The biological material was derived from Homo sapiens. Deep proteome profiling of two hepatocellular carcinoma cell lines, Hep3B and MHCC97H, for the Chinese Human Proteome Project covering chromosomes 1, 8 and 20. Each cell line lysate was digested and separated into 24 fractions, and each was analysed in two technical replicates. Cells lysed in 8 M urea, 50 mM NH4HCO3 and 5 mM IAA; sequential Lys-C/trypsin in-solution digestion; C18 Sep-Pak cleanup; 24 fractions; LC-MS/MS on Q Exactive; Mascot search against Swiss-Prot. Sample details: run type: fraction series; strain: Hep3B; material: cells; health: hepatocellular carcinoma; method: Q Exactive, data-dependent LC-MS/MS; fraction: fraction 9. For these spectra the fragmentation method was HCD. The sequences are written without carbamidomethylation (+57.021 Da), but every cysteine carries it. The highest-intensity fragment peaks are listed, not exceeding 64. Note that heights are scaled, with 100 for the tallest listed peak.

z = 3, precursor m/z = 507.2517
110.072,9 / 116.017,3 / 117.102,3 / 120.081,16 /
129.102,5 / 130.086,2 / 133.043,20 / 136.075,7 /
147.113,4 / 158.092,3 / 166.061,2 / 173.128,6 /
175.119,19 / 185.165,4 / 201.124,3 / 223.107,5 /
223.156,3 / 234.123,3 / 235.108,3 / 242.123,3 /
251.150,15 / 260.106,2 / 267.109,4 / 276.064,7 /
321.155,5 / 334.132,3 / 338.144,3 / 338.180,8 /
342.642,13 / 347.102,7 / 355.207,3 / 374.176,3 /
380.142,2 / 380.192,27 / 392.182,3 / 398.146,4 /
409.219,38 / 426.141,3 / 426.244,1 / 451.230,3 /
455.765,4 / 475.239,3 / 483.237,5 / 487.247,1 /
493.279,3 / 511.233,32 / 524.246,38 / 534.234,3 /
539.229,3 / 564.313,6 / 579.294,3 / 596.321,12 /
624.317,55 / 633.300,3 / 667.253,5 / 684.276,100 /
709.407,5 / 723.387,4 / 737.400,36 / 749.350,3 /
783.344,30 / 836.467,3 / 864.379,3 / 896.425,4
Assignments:
mz,ion
175.119,y1
338.180,y2
409.219,y3
524.246,y4
684.276,y5
342.642,y5++
783.344,y6
896.425,y7
251.150,b2
380.192,b3
511.233,b4
624.317,b5
737.400,b6
836.467,b7
158.092,y1-NH3
321.155,y2-NH3
667.253,y5-NH3
334.132,y5-NH3++
223.156,a2
483.237,a4
596.321,a5
709.407,a6
235.108,int(AY)
260.106,int(VC)
267.109,int(HE)
276.064,int(CD)
347.102,int(CDA)
374.176,int(EMI)
398.146,int(HEM)
110.072,imm H
133.043,imm C(cam)
136.075,imm Y
Shortlist:
1) LHEMILVCDAYR [secure]
Molecular formula: C66H106N18O19S2
Precursor error: +0.6 ppm
Share of listed intensity explained: 82%
Cleavages seen: 10 of 11
Neutral mass: 1518.733 Da
Residues whose order the peaks leave open: L1-H2